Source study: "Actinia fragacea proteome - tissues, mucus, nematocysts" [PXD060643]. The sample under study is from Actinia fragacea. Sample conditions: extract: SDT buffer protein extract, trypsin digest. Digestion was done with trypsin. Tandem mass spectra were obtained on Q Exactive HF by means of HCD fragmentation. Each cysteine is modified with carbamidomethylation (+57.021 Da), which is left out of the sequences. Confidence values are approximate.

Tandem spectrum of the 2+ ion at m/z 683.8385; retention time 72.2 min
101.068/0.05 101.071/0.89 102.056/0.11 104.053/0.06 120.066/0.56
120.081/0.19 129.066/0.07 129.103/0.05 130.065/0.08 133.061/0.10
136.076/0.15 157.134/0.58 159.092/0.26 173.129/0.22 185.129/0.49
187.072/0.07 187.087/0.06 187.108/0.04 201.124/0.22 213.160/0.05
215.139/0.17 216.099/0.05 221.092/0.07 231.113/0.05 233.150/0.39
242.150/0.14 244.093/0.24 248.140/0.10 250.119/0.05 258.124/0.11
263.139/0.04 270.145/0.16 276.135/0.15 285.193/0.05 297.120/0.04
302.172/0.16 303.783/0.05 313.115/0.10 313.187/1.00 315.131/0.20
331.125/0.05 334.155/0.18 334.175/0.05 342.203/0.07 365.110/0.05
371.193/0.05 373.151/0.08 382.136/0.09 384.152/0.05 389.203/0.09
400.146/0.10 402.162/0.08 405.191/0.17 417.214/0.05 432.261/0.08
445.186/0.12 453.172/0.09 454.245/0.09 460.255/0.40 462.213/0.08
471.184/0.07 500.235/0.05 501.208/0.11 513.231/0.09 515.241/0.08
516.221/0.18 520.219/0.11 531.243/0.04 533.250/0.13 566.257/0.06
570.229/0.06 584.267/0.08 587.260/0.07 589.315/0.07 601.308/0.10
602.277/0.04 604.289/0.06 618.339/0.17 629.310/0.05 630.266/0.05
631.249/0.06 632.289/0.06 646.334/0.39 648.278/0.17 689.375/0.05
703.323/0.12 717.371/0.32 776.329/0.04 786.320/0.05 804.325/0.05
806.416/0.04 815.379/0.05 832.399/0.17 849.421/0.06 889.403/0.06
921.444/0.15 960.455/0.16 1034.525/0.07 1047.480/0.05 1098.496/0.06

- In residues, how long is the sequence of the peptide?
  The peptide has 12 residues.

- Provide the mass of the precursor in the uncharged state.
  1365.662 Da, i.e. (m/z − 1.00728) × 2.

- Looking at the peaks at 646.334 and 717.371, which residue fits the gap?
  Observed 71.037, residue mass 71.037, matched to alanine (A).

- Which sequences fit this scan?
  ALQFWADQSSLT, 0.99

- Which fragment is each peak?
  y1+ +T 120.066 | y2+ +L 233.150 | b2+ +AL 185.129 | b3+ +Q 313.187 | b4+ +F 460.255 | b5+ +W 646.334 | b6+ +A 717.371 | b7+ +D 832.399 | b8+ +Q 960.455 | b9+ +S 1047.480 | y1-H2O+ 102.056 | y2-H2O+ 215.139 | y3-H2O+ 302.172 | y4-H2O+ 389.203 | y6-H2O+ 632.289 | y7-H2O+ 703.323 | y8-H2O+ 889.403 | b5-NH3+ 629.310 | b7-NH3+ 815.379 | a2+ 157.134 | a3+ 285.193 | a4+ 432.261 | a5+ 618.339 | a6+ 689.375 | int SL-CO 173.129 | int AD 187.072 | int SL 201.124 | int QS 216.099 | int LQ 242.150 | int DQ 244.093 | int QF-CO 248.140 | int WA 258.124 | int QF 276.135 | int DQS-H2O 313.115 | int ADQ 315.131 | int DQS 331.125 | int FW 334.155 | int WAD 373.151 | int ADQS 402.162 | int FWA 405.191 | int QFW 462.213 | int WADQ 501.208 | int FWAD 520.219 | int QFWA 533.250 | imm Q 101.071 | imm F 120.081 | imm W 159.092